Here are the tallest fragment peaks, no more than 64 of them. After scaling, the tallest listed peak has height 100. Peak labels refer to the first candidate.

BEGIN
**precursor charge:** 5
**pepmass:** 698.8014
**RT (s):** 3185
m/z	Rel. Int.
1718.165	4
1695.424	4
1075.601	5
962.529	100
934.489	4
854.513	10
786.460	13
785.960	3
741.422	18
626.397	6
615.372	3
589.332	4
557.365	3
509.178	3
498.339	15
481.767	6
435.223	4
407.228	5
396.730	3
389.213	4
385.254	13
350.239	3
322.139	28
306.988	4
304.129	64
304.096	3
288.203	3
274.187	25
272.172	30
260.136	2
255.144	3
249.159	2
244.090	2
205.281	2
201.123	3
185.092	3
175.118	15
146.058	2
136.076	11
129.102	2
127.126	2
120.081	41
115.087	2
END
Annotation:
- Imm-F, 120.081
- Imm-Y, 136.076
- y1, 175.118
- y2-NH3, 255.144
- y2, 272.172
- y3, 385.254
- int. FSIS, 435.223
- y4, 498.339
- y5, 626.397
- y6, 741.422
- b12²⁺, 785.960
- y7, 854.513
Peptide call: KRNFYKKLELHLPKFSISGSYVLDQILPR (prob. 0.90)
Modified residues: none; Molecular formula: C164H261N43O41; Precursor mass error: +1.3 ppm; Explained intensity: 35%; Bonds covered: 8 of 28; Species: Homo sapiens; Precursor neutral mass: 3488.971 Da; Residues the ladder does not order: K1-L12, P13-V22

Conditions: Derived from Homo sapiens. Protein digestion was performed with trypsin. MS2 fragmentation method: HCD.